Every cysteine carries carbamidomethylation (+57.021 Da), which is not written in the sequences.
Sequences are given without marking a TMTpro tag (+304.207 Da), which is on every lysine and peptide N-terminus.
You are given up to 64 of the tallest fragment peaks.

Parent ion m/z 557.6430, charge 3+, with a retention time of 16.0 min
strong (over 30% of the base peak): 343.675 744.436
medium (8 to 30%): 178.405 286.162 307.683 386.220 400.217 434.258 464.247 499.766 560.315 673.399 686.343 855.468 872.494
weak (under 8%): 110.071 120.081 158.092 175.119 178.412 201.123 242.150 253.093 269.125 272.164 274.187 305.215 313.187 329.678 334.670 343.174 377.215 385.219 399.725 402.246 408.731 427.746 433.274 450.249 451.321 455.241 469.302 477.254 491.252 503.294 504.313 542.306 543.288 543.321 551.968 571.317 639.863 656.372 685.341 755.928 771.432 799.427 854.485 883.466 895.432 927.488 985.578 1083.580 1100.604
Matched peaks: 175.119 = y1 +R; 274.187 = y2 +V; 402.246 = y3 +Q; 503.294 = y4 +T; 560.315 = y5 +G; 673.399 = y6 +L; 744.436 = y7 +A; 872.494 = y8 +Q; 985.578 = y9 +I; 1100.604 = y10 +D; 434.258 = b1 +E; 571.317 = b2 +H; 286.162 = b2^2+; 686.343 = b3 +D; 343.675 = b3^2+; 799.427 = b4 +I; 400.217 = b4^2+; 927.488 = b5 +Q; 464.247 = b5^2+; 499.766 = b6^2+ +A; 158.092 = y1-NH3; 385.219 = y3-NH3; 542.306 = y5-H2O; 543.288 = y5-NH3; 656.372 = y6-NH3; 854.485 = y8-H2O; 855.468 = y8-NH3; 427.746 = y8-H2O^2+; 1083.580 = y10-NH3; 334.670 = b3-H2O^2+; 455.241 = b5-H2O^2+; 491.252 = b6-NH3^2+; 543.321 = a2; 771.432 = a4; 551.968 = prec-NH3^3+; 242.150 = internal IQ; 253.093 = internal HD; 313.187 = internal IQA; 110.071 = imm H; 305.215 = tag ion
First choice: EHDIQALGTQVR
Match probability: 99%
Lower-ranked matches: none
Molecular formula: C65[13C]7H120N20[15N]2O23 | Theoretical neutral mass: 1669.9072 Da | Precursor error: -0.0 ppm | Protein match: Spectrin beta chain, non-erythrocytic 1 (SPTBN1, Q01082) | Protein positions: 1850-1861 | Species: Homo sapiens | Cleavage: one end was not made by the enzyme | Residues the ladder does not order: none

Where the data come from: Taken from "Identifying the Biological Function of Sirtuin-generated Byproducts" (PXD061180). Organism(s): Homo sapiens. Sample details: strain: HCT116; material: cell lysate; extract: soluble fraction after 48-58 °C heat gradient; multiplexed treatments: water control, O-acetyl-ADP-ribose, ADP-ribose, nicotinamide, NAD, AMP (1 mM each). Proteolysis: trypsin. Run on Orbitrap Fusion Lumos, fragmented with HCD.